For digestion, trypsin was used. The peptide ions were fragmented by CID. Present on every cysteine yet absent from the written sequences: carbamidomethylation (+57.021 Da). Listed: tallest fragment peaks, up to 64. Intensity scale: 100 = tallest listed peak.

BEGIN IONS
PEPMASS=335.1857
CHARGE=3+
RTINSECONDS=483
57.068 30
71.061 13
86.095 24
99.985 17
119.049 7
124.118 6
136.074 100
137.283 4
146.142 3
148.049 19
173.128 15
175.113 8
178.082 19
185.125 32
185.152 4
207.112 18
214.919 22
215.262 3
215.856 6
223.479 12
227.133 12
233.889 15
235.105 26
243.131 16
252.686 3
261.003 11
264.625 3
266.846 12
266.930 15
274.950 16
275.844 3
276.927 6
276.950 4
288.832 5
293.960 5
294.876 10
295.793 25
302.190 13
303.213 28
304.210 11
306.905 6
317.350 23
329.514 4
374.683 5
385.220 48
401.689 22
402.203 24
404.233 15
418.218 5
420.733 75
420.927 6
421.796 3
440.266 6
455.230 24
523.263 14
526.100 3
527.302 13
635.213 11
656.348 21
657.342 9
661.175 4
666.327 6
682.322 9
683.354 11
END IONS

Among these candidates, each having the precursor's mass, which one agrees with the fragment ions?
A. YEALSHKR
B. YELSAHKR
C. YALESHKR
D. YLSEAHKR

The peptide is YALESHKR (C).

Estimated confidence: 99%
Assignments:
  303.213 y2 +KR
  440.266 y3 +H
  527.302 y4 +S
  656.348 y5 +E
  385.220 y6^2+ +L
  420.733 y7^2+ +A
  235.105 b2 +YA
  207.112 a2
  86.095 imm. L/I
  136.074 imm. Y